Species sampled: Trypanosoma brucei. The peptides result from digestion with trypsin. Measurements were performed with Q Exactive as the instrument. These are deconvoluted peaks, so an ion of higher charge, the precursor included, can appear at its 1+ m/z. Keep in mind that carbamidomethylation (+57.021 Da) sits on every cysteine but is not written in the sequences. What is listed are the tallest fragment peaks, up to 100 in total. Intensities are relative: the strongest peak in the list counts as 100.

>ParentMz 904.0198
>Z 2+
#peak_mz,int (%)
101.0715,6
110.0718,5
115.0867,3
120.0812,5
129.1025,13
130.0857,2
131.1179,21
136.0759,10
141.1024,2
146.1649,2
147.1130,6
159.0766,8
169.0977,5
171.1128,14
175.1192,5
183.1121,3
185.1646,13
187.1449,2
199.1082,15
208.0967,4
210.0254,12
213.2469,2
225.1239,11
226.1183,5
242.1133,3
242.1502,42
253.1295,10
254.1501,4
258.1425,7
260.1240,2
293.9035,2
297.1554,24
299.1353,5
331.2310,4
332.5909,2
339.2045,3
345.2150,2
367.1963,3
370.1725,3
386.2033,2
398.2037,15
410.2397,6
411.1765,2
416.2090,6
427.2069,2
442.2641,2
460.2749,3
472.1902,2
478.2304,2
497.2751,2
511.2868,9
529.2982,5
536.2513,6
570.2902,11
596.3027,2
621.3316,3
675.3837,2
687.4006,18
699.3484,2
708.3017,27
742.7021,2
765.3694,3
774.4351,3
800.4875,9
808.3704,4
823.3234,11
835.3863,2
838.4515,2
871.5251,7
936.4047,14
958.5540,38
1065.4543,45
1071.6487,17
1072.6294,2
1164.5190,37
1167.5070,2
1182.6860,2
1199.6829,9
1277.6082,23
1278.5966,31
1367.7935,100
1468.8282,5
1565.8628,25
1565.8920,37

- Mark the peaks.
  147.1130	y1 +K
331.2310	y3 +AL
460.2749	y4 +E
687.4006	y7 +GGI
800.4875	y8 +L
871.5251	y9 +A
958.5540	y10 +S
1071.6487	y11 +L
1199.6829	y12 +Q
1367.7935	y14 +PA
1468.8282	y15 +T
1565.8920	y16 +P
242.1502	b2 +LQ
339.2045	b3 +P
129.1025	y1-H2O
130.0857	y1-NH3
442.2641	y4-H2O
1182.6860	y12-NH3
675.3837	y14-H2O++
774.4351	y16-H2O++
225.1239	b2-NH3
297.1554	internal PAQ
367.1963	internal PTPA
398.2037	internal TPAQ
410.2397	internal PAQL
497.2751	internal PAQLS
101.0715	imm(Q)

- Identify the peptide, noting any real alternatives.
  LQPTPAQLSALGGIEALK
ID confidence: 0.99
Also possible: none close

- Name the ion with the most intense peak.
  The signal at m/z 1367.7935 is annotated y14: the last 14 residues (PAQLSALGGIEALK), charge 1+.

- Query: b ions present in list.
  b2 and b3.

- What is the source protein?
  Vacuolar import/degradation Vid27 C-terminal domain-containing protein (Tb08.12O16.390, Q57YE9), residues 438 to 455.